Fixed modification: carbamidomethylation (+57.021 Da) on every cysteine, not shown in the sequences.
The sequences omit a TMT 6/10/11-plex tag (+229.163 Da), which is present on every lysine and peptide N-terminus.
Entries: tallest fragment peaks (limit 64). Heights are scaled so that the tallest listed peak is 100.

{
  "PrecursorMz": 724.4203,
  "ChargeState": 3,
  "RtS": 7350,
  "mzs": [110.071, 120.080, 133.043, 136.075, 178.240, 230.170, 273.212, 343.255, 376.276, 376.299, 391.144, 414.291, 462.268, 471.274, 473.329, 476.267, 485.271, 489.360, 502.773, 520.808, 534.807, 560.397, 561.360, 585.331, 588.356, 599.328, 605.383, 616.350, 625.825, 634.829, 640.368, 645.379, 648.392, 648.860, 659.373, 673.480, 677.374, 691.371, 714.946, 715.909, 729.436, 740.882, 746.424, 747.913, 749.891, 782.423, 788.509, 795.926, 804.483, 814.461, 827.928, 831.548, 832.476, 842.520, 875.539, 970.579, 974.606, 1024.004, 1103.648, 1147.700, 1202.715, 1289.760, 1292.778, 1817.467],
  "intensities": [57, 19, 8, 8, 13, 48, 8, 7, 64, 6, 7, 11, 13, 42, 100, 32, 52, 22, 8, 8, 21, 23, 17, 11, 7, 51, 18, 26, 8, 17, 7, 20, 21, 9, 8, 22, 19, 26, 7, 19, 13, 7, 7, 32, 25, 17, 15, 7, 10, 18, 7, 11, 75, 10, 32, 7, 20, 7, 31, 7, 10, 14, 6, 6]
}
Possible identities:
#1 LFASPSHVEVSDLAIK: very high
PTMs: only the fixed ones | Molecular formula: C94[13C]8H165N21[15N]2O28 | Calculated monoisotopic mass: 2170.2403 Da | Mass error: -0.6 ppm | Cleavages seen: 13 of 15 | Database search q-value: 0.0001 | Organism: Felis catus
Annotated peaks:
- 110.071: immonium H
- 120.080: immonium F
- 230.170: tag ion
- 343.255: b1
- 376.276: y1
- 476.267: b7-H2O++
- 485.271: b7++
- 489.360: y2
- 534.807: b8++
- 560.397: y3
- 561.360: b3
- 599.328: b9++
- 648.392: b4
- 648.860: b10++
- 673.480: y4
- 740.882: b12-H2O++
- 749.891: b12++
- 788.509: y5
- 804.483: a6
- 814.461: b6-H2O
- 832.476: b6
- 875.539: y6
- 974.606: y7
- 1103.648: y8
- 1202.715: y9

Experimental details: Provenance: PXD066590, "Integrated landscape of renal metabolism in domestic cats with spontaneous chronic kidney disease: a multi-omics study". The sample under study is from Felis catus. Experimental condition: material: kidney medulla. Proteolysis: trypsin. Mass spectrometer used: Orbitrap Fusion Lumos.